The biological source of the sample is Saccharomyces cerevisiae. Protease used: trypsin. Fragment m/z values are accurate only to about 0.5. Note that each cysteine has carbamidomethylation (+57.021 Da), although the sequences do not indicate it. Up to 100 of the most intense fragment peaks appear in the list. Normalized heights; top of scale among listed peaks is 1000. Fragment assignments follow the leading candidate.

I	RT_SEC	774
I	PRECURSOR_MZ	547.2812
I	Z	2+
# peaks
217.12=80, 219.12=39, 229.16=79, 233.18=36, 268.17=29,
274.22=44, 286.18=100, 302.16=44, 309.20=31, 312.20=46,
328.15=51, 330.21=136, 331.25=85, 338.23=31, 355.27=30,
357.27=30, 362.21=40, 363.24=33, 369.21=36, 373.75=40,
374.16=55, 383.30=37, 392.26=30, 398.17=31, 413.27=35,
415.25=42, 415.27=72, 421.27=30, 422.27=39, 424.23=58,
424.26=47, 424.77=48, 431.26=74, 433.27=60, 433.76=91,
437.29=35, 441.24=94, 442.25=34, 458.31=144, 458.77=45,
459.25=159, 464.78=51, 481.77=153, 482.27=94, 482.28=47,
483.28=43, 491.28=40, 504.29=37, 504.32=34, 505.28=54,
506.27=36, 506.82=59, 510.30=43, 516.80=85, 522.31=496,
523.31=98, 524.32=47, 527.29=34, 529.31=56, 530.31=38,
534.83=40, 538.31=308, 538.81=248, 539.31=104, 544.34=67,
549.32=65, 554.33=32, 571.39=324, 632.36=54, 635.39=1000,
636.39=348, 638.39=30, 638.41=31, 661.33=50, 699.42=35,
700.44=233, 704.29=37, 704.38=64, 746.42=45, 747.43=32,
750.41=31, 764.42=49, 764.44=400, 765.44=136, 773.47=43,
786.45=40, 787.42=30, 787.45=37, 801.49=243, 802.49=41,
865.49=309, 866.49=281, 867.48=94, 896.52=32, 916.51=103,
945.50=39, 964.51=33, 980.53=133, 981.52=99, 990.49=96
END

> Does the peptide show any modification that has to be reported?
Yes, the peptide has oxidation on M7.

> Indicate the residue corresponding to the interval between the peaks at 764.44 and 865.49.
Spacing 101.05 -> threonine (T), residue mass 101.05.

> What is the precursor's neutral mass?
1092.548 Da, which is the difference m/z − 1.00728 multiplied by 2.

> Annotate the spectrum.
- y2 +VR, 274.22
- y3 +M[Oxidation], 421.27
- y4 +T, 522.31
- y5 +L, 635.39
- y6 +E, 764.44
- y7 +T, 865.49
- y8 +D, 980.53
- b2 +LD, 229.16
- b3 +T, 330.21
- b4 +E, 459.25
- y4-H2O, 504.29
- y4-NH3, 505.28
- y6-H2O, 746.42
- y8-H2O++, 481.77
- b3-H2O, 312.20
- b4-H2O, 441.24
- b5-H2O, 554.33
- a3, 302.16
- prec-H2O++, 538.31
- b4-H2O isotope, 442.25
- y4 isotope, 523.31
- y5 isotope, 636.39
- y6 isotope, 765.44
- y8 isotope, 981.52

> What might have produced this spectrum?
1. LDTELTM[Oxidation]VR (0.99)

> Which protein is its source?
Vacuolar transporter chaperone complex subunit 4 (VTC4, P47075), residues 376 to 384.

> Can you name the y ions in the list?
y2, y3, y4, y5, y6, y7 and y8.

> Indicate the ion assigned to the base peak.
m/z 635.39 is assigned as y5, that is, the last 5 residues (LTMVR), charge 1+.